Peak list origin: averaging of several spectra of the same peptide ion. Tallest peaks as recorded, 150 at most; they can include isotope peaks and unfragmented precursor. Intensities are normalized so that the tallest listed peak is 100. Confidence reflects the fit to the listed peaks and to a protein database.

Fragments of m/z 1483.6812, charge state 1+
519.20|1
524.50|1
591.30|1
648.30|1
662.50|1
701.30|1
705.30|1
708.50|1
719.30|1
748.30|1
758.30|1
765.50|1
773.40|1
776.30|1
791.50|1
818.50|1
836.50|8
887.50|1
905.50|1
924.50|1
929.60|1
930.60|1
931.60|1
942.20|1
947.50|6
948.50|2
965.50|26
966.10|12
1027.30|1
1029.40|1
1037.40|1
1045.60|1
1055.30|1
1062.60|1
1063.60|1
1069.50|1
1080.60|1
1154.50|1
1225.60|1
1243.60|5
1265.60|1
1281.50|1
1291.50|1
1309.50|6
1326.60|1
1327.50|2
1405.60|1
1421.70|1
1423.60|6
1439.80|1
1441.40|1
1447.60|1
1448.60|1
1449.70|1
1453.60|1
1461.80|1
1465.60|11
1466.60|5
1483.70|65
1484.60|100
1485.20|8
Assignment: Q[Gln->pyro-Glu]EYDEAGPSIVHR
Certainty: firm, 99%
Molecular formula: C64H94N18O23
Monoisotopic mass: 1482.6739 Da
Matched intensity: 25%
Bonds covered: 7 of 12
Order not shown by the fragments: Q1-E2, P8-H12
What each peak is:
708.50 y6+
765.50 y7+
836.50 y8+
965.50 y9+
1080.60 y10+
1243.60 y11+
719.30 b6+
776.30 b7+
1309.50 b12+
947.50 y9-H2O+
701.30 b6-H2O+
758.30 b7-H2O+
1291.50 b12-H2O+
1465.60 precursor-H2O+
948.50 y9-H2O+ M+1

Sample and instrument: The biological material was derived from Rattus norvegicus. Fragmentation method: CID. Fragments were measured at unit resolution, so match them within 0.5 m/z.